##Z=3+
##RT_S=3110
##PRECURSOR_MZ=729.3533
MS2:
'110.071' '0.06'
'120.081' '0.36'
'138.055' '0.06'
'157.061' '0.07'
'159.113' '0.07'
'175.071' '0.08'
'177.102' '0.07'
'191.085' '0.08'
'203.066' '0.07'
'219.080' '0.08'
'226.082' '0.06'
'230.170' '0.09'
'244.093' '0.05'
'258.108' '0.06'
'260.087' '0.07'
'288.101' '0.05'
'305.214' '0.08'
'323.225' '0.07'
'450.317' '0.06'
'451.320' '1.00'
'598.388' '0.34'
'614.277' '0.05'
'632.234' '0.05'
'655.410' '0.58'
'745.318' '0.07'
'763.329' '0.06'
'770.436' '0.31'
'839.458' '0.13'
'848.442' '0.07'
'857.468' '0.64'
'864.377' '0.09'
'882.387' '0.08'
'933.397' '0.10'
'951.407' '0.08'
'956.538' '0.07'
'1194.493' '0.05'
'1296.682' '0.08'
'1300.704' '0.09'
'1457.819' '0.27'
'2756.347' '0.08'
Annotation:
451.320,y1 +K[+304.2071]
598.388,y2 +F
655.410,y3 +G
770.436,y4 +D
857.468,y5 +S
956.538,y6 +V
219.080,b2 +MS
882.387,b9
839.458,y5-H2O
288.101,b3-H2O
763.329,b8-H2O
864.377,b9-H2O
951.407,b10-H2O
191.085,a2
157.061,SS-H2O internal
175.071,SS internal
203.066,SD internal
260.087,SDG internal
120.081,imm F
305.214,intact tag
Proposed peptides:
* MSSSTSSLTSSSSVSDGFK[+304.2071] (prob. 90%)
Chemical formula: C83[13C]7H149N21[15N]2O37S | Calculated monoisotopic mass: 2185.0381 Da | Precursor mass error: -0.0 ppm | Bonds covered: 8 of 18 | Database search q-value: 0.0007 | Species: Rattus norvegicus | Measured neutral mass: 2185.038 Da | Residues the ladder does not order: M1-S2, S3-T9

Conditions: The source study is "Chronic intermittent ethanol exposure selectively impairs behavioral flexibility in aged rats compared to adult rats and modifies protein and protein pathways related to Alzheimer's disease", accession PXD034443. Sample origin: Rattus norvegicus. Sample details: material: hippocampus; time: young adult (8 weeks old at start); tmt mix: ethanol gavage and water gavage rats; fraction: 17. Protease for the digest: trypsin. Spectra were acquired on Q Exactive HF.